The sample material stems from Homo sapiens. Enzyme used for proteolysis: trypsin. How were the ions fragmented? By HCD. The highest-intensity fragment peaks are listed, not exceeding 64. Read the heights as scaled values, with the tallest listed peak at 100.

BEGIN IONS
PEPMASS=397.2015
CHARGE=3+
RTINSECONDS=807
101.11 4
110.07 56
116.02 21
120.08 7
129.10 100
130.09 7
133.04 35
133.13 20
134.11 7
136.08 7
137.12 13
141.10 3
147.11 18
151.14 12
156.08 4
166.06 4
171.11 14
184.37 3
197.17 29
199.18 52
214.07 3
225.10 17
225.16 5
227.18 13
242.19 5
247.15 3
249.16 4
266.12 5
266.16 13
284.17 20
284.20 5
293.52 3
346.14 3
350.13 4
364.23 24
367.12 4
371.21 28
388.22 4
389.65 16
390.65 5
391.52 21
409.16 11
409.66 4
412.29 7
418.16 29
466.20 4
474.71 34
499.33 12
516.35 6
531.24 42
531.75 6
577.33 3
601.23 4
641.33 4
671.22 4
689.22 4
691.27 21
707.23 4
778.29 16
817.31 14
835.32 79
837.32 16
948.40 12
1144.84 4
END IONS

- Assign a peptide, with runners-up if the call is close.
  KLLGSC[+57.0215]C[+57.0215]SHK (confident, 99%)

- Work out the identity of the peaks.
    129.10 y(1)-H2O+
  835.32 y(7)+
  110.07 immonium H
  199.18 int. LL-CO
  531.24 y(4)+
  133.04 immonium C(cam)
  474.71 y(8)++
  418.16 y(7)++
  371.21 y(3)+
  691.27 y(5)+
  391.52 prec-NH3+++
  284.17 y(2)+
  147.11 y(1)+
  225.10 int. SH
  778.29 y(6)+
  389.65 y(6)++
  171.11 int. LG
  817.31 y(7)-H2O+
  227.18 int. LL
  266.16 y(2)-H2O+
  948.40 y(8)+
  499.33 b(5)+
  409.16 y(7)-H2O++
  130.09 y(1)-NH3+
  412.29 b(4)+
  225.16 b(2)-NH3+
  242.19 b(2)+
  266.12 y(4)++
  284.20 int. LLG
  466.20 y(8)-NH3++
  101.11 a(1)+
  346.14 y(5)++